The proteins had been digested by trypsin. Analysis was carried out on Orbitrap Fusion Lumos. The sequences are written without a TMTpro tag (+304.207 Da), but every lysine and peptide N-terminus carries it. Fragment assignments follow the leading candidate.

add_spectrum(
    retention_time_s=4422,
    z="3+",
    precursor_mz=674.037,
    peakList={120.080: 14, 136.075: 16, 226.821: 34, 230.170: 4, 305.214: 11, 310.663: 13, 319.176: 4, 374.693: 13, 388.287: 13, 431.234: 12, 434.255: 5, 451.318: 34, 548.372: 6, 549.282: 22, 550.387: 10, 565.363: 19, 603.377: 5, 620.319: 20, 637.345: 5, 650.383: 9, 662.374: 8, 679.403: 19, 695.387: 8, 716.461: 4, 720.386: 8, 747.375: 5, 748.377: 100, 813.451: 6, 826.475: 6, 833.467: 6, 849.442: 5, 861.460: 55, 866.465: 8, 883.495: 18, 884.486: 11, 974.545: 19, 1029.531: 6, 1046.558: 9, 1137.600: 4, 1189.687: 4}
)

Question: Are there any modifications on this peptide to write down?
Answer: No modifications to list.

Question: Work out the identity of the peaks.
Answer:
mz,ion
451.318,y1
565.363,y2
679.403,y3
826.475,y4
883.495,y5
1046.558,y6
434.255,b1
549.282,b2
620.319,b3
748.377,b4
861.460,b5
974.545,b6
1137.600,b7
662.374,y3-NH3
866.465,y5-NH3
1029.531,y6-NH3
720.386,a4
833.467,a5
120.080,immonium F
136.075,immonium Y
305.214,tag ion

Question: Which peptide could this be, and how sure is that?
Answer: EDAQLLYGFNNK - 0.99